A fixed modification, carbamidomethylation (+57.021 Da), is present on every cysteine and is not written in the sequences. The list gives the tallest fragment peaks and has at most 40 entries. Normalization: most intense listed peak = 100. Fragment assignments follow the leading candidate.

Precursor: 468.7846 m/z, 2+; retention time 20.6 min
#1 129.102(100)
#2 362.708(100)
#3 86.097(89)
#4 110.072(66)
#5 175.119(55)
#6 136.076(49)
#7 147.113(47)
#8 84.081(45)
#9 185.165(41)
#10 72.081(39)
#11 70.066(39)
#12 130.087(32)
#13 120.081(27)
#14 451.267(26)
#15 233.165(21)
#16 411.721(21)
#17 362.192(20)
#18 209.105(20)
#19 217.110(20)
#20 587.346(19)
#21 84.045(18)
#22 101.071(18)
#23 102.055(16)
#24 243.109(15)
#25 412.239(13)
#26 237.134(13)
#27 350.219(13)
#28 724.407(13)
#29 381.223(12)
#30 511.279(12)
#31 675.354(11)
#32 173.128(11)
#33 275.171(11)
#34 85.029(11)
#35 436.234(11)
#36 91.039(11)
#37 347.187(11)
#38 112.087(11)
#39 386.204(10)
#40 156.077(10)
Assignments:
| m/z | ion |
|---|---|
| 147.113 | y1 |
| 275.171 | y2 |
| 587.346 | y5 |
| 724.407 | y6 |
| 362.708 | y6^2+ |
| 412.239 | y7^2+ |
| 350.219 | b3 |
| 129.102 | y1-H2O |
| 130.087 | y1-NH3 |
| 386.204 | y3-NH3 |
| 185.165 | a2 |
| 209.105 | HA internal |
| 237.134 | VH internal |
| 72.081 | Imm-V |
| 84.045 | Imm-Q-NH3 |
| 84.081 | Imm-K-NH3 |
| 86.097 | Imm-L/I |
| 101.071 | Imm-Q |
| 110.072 | Imm-H |
Peptide matches: {"LVHAIQQK": "99%"}
PTMs: none; Chemical formula: C42H73N13O11; Error: -0.6 ppm; Backbone bonds with an ion: 5 of 7; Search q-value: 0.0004; Observed mass: 935.555 Da; Residues the ladder does not order: A4-Q6

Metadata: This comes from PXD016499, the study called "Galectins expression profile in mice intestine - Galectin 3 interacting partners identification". Sample from Mus musculus. Experimental condition: strain: C57BL/6; material: jejunum enterocytes. The protease here was trypsin. Fragmented using HCD.